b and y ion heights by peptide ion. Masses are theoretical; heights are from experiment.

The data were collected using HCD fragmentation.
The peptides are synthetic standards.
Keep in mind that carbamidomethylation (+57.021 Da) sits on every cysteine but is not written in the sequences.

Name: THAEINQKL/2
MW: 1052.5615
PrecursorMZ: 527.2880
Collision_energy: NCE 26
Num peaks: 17
132.1019 3 y1
239.1139 94 b2
260.1969 23 y2
310.1510 20 b3
388.2554 6 y3
397.6932 2 b7^2+
439.1936 18 b4
461.7407 14 b8^2+
476.7642 33 y8^2+
502.2984 10 y4
552.2776 19 b5
615.3824 9 y5
666.3206 24 b6
744.4250 16 y6
794.3792 49 b7
815.4622 100 y7
922.4741 4 b8

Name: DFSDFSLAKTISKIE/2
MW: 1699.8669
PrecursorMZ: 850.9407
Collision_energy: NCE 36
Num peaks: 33
148.0604 12 y1
261.1445 29 y2
263.1026 100 b2
350.1347 50 b3
389.2395 17 y3
409.7527 1 y7^2+
465.1616 34 b4
476.2715 21 y4
501.8133 1 y9^2+
545.3293 4 y10^2+
589.3555 5 y5
612.2300 11 b5
618.8635 2 y11^2+
656.8246 1 b12^2+
676.3770 1 y12^2+
690.4033 9 y6
699.2620 10 b6
719.8930 2 y13^2+
777.4141 2 b14^2+
812.3461 4 b7
818.4982 11 y7
883.3832 6 b8
889.5353 11 y8
1002.6194 5 y9
1011.4782 1 b9
1089.6514 12 y10
1112.5259 12 b10
1225.6100 3 b11
1236.7198 3 y11
1312.6420 2 b12
1351.7467 3 y12
1438.7788 4 y13
1440.7369 2 b13

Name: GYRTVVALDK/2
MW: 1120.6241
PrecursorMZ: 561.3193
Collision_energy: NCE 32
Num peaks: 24
147.1128 71 y1
221.0921 3 b2
262.1397 100 y2
289.1583 1 b5^2+
338.6925 3 b6^2+
373.2263 1 y7^2+
374.2110 6 b7^2+
375.2238 23 y3
377.1932 8 b3
430.7531 1 b8^2+
446.2609 21 y4
451.2769 1 y8^2+
478.2408 4 b4
488.2665 1 b9^2+
532.8086 1 y9^2+
545.3293 7 y5
577.3093 18 b5
644.3978 3 y6
676.3777 40 b6
745.4454 7 y7
747.4148 92 b7
860.4988 57 b8
901.5466 1 y8
975.5258 74 b9

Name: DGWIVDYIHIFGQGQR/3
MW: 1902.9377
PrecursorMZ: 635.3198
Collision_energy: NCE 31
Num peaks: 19
173.0557 6 b2
175.1190 8 y1
359.1350 84 b3
360.1990 8 y3
471.7488 49 y8^2+
488.2576 3 y4
528.2909 9 y9^2+
545.2791 33 y5
609.8226 24 y10^2+
667.3360 44 y11^2+
692.3475 83 y6
708.8510 7 b12^2+
716.8702 100 y12^2+
773.4122 96 y13^2+
805.4315 54 y7
866.4519 2 y14^2+
942.4904 72 y8
1055.5745 10 y9
1333.6648 6 y11

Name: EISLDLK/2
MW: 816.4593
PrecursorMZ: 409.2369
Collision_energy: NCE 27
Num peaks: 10
147.1128 12 y1
243.1339 3 b2
244.6576 1 y4^2+
260.1969 35 y2
288.1736 10 y5^2+
344.7156 1 y6^2+
375.2238 39 y3
488.3079 16 y4
575.3399 100 y5
688.4240 2 y6

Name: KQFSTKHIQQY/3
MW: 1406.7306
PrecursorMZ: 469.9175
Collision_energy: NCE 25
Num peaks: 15
182.0812 66 y1
257.1608 3 b2
310.1397 13 y2
404.2292 12 b3
429.2350 8 b7^2+
438.1983 4 y3
485.7771 31 b8^2+
491.2613 4 b4
549.8063 69 b9^2+
576.2958 8 y9^2+
592.3090 4 b5
613.8356 100 b10^2+
640.3251 13 y10^2+
688.3413 2 y5
720.4039 4 b6